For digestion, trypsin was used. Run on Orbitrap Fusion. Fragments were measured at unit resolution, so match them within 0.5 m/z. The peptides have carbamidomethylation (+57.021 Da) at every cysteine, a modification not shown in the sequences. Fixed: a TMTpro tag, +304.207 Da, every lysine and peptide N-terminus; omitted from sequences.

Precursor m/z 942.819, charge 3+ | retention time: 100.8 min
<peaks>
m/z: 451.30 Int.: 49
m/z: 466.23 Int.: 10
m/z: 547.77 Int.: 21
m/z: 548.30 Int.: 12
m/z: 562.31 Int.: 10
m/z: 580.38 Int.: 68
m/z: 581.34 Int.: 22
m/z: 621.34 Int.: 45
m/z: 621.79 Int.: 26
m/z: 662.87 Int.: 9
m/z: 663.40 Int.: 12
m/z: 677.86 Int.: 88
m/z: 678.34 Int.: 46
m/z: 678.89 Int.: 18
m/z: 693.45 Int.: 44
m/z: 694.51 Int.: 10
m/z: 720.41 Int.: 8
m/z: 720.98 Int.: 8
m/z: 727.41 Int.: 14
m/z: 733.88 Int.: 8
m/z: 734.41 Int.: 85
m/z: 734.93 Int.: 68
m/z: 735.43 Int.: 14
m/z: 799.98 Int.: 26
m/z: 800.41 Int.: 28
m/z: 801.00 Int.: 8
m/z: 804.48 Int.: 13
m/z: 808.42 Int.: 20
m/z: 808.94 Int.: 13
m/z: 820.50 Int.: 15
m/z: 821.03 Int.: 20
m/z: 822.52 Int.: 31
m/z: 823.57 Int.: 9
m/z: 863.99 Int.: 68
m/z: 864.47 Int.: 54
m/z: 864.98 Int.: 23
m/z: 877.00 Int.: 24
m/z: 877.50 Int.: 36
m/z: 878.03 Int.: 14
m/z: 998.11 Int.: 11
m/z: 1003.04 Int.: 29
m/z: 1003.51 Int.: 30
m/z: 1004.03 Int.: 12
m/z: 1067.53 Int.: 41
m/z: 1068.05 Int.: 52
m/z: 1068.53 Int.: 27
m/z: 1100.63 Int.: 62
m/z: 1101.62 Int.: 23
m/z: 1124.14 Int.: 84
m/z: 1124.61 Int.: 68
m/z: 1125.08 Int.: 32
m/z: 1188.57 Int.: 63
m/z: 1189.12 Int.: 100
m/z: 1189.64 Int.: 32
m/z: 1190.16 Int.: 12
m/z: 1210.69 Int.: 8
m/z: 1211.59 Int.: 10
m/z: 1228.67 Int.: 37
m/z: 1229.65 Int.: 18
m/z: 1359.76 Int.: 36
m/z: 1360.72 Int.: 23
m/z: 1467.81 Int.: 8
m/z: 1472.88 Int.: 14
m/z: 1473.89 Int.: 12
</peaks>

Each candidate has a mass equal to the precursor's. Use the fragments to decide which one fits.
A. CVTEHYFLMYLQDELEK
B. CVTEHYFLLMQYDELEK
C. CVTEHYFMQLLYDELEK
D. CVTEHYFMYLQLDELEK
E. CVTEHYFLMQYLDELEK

It is B, CVTEHYFLLMQYDELEK. Count of matched b and y ions: 13 for A, 20 for B, 15 for C, 12 for D and 13 for E.

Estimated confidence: very high
Peaks accounted for: b8++ 677.86, b9++ 734.41, b15++ 1124.14, y2+ 580.38, b11++ 863.99, b16++ 1188.57, y6+ 1100.63, y1+ 451.30, b7++ 621.34, y3+ 693.45, b14++ 1067.53, y7+ 1228.67, y8+ 1359.76, y4+ 822.52, b13++ 1003.04, b10++ 799.98, y6+ iso1 1101.62, y8+ iso1 1360.72, y2+ iso1 581.34, b6++ 547.77, y7+ iso1 1229.65, y9+ 1472.88, y4-H2O+ 804.48, y9+ iso1 1473.89, y2-H2O+ 562.31, y7-NH3+ 1211.59, b5++ 466.23, y3+ iso1 694.51, y4+ iso1 823.57, b9+ 1467.81, y7-H2O+ 1210.69